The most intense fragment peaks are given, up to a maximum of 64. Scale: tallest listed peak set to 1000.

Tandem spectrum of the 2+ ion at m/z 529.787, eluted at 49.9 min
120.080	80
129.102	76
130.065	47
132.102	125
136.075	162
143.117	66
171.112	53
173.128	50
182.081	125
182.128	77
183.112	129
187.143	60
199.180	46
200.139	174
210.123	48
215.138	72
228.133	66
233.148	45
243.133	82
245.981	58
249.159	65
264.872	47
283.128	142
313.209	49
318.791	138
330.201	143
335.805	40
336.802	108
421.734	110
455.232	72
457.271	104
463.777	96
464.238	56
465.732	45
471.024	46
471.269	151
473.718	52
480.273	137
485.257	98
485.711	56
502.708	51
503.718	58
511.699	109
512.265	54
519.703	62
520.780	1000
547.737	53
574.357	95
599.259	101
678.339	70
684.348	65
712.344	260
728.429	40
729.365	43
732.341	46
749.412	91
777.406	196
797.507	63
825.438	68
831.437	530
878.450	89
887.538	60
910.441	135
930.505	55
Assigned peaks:
132.102 y1
233.148 y2
330.201 y3
728.429 y6
831.437 y7
930.505 y8
228.133 b2
729.365 b6
464.238 b8^2+
215.138 y2-18
210.123 b2-18
599.259 b5-17
712.344 b6-17
910.441 b8-17
455.232 b8-18^2+
200.139 a2
520.780 parent-18^2+
Putative IDs:
1) QVCERIPTI 99%
PTMs: none
Chemical formula: C45H79N13O14S
Explained intensity: 44%
Backbone bonds with an ion: 6 of 8
From protein: Vinculin (VCL, P18206)
Location: 1051-1059
Precursor neutral mass: 1057.559 Da
Order not fixed by the main ion series: E4-I6

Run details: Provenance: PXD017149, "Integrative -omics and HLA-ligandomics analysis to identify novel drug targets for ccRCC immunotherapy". Source species: Homo sapiens. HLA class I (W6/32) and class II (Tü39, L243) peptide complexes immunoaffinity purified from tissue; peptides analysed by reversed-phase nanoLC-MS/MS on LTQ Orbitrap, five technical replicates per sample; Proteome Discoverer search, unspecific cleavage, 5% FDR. Conditions of this sample: material: tumor tissue; clinical group: clear cell renal cell carcinoma; extract: HLA class I peptides (W6/32 immunoprecipitation). Enzyme field: none; sample not digested. The peptide ions were fragmented by HCD; the mass spectrometer was LTQ Orbitrap.